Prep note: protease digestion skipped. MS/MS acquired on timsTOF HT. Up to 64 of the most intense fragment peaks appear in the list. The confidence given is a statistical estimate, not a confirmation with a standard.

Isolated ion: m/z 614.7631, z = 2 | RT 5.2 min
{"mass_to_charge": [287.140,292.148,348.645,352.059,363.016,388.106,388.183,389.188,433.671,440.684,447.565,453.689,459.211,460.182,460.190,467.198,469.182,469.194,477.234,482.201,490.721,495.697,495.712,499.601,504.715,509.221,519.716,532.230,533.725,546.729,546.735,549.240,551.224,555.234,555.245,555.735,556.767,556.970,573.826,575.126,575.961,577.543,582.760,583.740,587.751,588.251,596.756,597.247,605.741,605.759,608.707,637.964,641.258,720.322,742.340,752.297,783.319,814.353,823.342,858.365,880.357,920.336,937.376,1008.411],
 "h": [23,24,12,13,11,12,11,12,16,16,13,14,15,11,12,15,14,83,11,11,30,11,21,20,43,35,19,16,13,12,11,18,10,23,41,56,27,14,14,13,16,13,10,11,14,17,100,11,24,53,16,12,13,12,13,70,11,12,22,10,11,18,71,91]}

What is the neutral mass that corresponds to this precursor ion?
1227.512 Da, obtained as 2 × (m/z − 1.00728).

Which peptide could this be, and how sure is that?
GGHGEAGGEAGGATT
Match confidence: 99%

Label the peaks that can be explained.
292.15 (y3), 388.18 (y5-H2O), 440.68 (b11 2+), 459.21 (y6-H2O), 460.19 (b12-H2O 2+), 469.19 (b12 2+), 477.23 (y6), 495.71 (b13-H2O 2+), 504.72 (b13 2+), 555.23 (b14 2+), 588.25 (y7-H2O), 605.76 (precursor-H2O 2+), 720.32 (y9), 752.30 (b9), 823.34 (b10), 880.36 (b11), 937.38 (b12), 1008.41 (b13)

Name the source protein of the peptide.
Mitochondrial import inner membrane translocase subunit Tim29 (Timm29, Q8BGX2), residues 12 to 26.